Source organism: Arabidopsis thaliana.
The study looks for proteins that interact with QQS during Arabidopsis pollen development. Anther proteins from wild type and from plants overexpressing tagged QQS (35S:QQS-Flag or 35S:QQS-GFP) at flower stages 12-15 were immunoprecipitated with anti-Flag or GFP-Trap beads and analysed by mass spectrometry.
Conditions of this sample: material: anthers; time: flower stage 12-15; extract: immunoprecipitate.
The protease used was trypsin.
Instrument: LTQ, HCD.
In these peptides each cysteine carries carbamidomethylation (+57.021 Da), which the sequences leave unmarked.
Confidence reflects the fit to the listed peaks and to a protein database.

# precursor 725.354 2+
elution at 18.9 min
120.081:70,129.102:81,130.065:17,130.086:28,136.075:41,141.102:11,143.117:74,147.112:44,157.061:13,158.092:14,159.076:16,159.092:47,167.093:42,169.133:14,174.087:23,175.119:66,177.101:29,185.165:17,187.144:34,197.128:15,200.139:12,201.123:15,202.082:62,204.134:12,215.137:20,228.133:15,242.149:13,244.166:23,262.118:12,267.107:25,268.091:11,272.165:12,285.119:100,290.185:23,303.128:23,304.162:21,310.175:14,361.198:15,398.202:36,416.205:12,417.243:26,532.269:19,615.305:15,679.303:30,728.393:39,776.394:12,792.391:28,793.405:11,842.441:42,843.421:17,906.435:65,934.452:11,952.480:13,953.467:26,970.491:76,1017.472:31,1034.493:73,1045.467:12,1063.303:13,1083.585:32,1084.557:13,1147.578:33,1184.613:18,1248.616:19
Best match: NSTIQNLM(+15.99)DIER (0.99)
Modified residues: oxidation on M8 | Cleavages seen: 10 of 11 | Cleavage: one end was not made by the enzyme | Residues the ladder does not order: N1-S2
Fragment assignments:
y1+ 175.119
y2+ 304.162
y3+ 417.243
y4+ 532.269
y5+ 679.303
y6+ 792.391
y7+ 906.435
y8+ 1034.493
y9+ 1147.578
y10+ 1248.616
b2+ 202.082
b3+ 303.128
y1-NH3+ 158.092
y5-CH4SO+ 615.305
y6-CH4SO+ 728.393
y7-CH4SO+ 842.441
y8-CH4SO+ 970.491
y8-NH3+ 1017.472
y9-CH4SO+ 1083.585
b3-H2O+ 285.119
b4-H2O+ 398.202
a2+ 174.087